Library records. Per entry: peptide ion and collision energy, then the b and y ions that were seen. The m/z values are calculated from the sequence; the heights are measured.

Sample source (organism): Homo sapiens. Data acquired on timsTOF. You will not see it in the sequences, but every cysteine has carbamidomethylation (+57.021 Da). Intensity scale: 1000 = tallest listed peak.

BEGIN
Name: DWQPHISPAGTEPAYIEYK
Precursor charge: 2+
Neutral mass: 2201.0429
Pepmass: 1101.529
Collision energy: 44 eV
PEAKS
310.176   285 y2
552.303   1000 y4
777.368   569 b6
864.400   470 b7
1032.490   510 b9
1113.546   444 y9
1319.601   424 b12
1538.774   152 y14
1650.755   278 b15
END

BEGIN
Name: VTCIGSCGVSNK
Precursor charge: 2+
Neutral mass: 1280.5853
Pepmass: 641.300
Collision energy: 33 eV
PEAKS
201.123   729 b2
348.188   826 y3
361.154   465 b3
447.256   213 y4
474.238   226 b4
504.278   374 y5
664.308   510 y6
751.340   335 y7
808.362   1000 y8
921.446   348 y9
934.412   536 b9
1021.444   342 b10
1081.476   148 y10
1182.524   271 y11
END

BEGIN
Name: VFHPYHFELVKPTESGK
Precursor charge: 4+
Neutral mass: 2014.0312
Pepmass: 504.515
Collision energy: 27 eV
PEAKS
521.257   828 y5
617.838   1000 y11++
618.309   627 y6
635.324   925 b10++
747.898   985 b12++
781.378   500 b6
END

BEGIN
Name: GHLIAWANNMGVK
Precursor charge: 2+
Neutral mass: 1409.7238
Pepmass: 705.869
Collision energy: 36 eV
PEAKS
308.172   1000 b3
421.256   691 b4
434.243   441 y4
492.293   919 b5
548.286   515 y5
662.329   412 y6
678.372   816 b6
733.366   691 y7
749.409   596 b7
919.445   309 y8
990.483   875 y9
1103.567   375 y10
1216.651   184 y11
1264.625   397 b12
END

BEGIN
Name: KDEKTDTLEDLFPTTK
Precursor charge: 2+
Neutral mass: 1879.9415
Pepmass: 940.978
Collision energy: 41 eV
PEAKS
349.208   270 y3
373.172   575 b3
446.261   826 y4
501.267   527 b4
593.329   347 y5
602.314   653 b5
706.413   186 y6
717.341   383 b6
821.440   245 y7
950.483   287 y8
1060.516   329 b9
1063.567   383 y9
1164.615   437 y10
1175.543   335 b10
1288.627   222 b11
1435.695   1000 b12
END

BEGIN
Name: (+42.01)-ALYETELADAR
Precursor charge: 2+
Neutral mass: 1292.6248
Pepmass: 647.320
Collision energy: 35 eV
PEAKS
227.139   719 b2
246.156   1000 y2
361.183   407 y3
432.220   443 y4
519.245   365 b4
545.304   695 y5
674.347   641 y6
775.394   611 y7
904.437   587 y8
1067.500   688 y9
1180.584   210 y10
END

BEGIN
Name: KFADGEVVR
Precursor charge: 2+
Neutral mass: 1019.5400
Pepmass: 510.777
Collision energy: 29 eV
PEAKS
274.187   151 y2
276.171   166 b2
347.208   213 b3
373.256   211 y3
462.235   79 b4
502.298   107 y4
559.320   328 y5
648.299   247 b6
674.347   492 y6
745.384   1000 y7
747.367   147 b7
846.436   124 b8
892.452   759 y8
END